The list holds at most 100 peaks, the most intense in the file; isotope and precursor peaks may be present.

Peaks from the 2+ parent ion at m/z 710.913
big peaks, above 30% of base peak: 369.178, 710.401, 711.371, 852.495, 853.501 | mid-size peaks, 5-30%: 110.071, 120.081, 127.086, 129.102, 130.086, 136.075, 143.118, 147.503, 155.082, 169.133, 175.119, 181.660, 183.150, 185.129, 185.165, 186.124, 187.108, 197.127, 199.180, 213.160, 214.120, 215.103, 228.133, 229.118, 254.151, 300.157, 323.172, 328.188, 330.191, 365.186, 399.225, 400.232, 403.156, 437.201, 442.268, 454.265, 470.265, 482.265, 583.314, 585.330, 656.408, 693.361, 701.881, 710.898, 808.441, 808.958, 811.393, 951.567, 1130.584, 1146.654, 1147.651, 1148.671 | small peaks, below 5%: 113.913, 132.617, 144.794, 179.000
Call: DVLAAVPGLPVVDR [99%]
Intensity explained: 32%
Backbone bonds with an ion: 7 of 13
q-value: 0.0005
Protein match: Possible magnesium chelatase (Rv0958, P71552)
Taxon: Mycobacterium tuberculosis
Stretches of unproven order: D1-V2, P7-L9, P10-D13
What each peak is: 175.12: y(1)+; 187.11: a(2)+; 215.10: b(2)+; 254.15: int VPG; 328.19: b(3)+; 399.23: b(4)+; 400.23: b(4)+ M+1; 442.27: a(5)+; 470.27: b(5)+; 585.33: y(5)+; 852.50: y(8)+; 853.50: y(8)+ M+1; 951.57: y(9)+

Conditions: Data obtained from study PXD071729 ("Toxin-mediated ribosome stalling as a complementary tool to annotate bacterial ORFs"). Sample from Mycobacterium tuberculosis H37Rv. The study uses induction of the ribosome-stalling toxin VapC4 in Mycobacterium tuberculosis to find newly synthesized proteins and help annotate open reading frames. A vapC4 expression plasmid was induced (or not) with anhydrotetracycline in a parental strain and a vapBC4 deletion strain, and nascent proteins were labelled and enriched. The proteins were cleaved with trypsin. Which instrument? Orbitrap Eclipse.